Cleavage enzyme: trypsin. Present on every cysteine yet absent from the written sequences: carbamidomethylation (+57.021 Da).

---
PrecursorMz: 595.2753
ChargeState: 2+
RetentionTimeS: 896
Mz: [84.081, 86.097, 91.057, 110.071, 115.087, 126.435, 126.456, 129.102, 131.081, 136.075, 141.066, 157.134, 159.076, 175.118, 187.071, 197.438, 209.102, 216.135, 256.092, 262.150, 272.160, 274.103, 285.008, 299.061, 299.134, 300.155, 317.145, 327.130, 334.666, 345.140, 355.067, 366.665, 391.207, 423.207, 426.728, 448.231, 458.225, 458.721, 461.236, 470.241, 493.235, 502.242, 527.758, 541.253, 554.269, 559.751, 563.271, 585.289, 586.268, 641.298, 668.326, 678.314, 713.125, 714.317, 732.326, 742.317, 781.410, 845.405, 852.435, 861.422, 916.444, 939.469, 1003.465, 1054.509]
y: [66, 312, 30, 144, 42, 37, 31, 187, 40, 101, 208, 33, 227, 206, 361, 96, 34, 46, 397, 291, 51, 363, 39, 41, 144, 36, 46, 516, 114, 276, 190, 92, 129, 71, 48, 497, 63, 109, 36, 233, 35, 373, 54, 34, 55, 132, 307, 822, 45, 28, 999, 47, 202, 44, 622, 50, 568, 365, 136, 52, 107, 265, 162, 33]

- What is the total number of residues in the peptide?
  Peptide length = 10 residues.

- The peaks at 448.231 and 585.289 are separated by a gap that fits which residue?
  With a residue mass of 137.059, histidine (H) matches the gap of 137.058.

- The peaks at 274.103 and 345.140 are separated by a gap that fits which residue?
  The residue mass of alanine (A) is 71.037, which matches the gap of 71.037.

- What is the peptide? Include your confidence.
  ADSAIM[+15.9949]HWSR (0.99)

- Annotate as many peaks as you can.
  86.097 [immonium L/I]; 110.071 [immonium H]; 159.076 [a2]; 175.118 [y1]; 187.071 [b2]; 256.092 [b3-H2O]; 262.150 [y2]; 272.160 [internal-SAI]; 274.103 [b3]; 317.145 [a4]; 327.130 [b4-H2O]; 334.666 [y5-CH4SO++]; 345.140 [b4]; 366.665 [y5++]; 391.207 [y6-CH4SO++]; 423.207 [y6++]; 426.728 [y7-CH4SO++]; 448.231 [y3]; 458.225 [b5]; 458.721 [y7++]; 470.241 [y8-CH4SO++]; 493.235 [y8-H2O++]; 502.242 [y8++]; 527.758 [y9-CH4SO++]; 559.751 [y9++]; 563.271 [prec-CH4SO++]; 585.289 [y4]; 586.268 [prec-H2O++]; 668.326 [y5-CH4SO]; 714.317 [y5-H2O]; 732.326 [y5]; 742.317 [b7]; 781.410 [y6-CH4SO]; 845.405 [y6]; 916.444 [y7]; 1054.509 [y9-CH4SO]

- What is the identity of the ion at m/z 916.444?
  mz=916.444; ion=y7; description=the last 7 residues (AIMHWSR), charge 1+

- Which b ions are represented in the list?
  b2, b3, b4, b5 and b7.

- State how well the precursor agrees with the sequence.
  The deviation from the calculated m/z of 595.2746 is +1.2 ppm.

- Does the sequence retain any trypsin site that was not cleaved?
  No missed sites.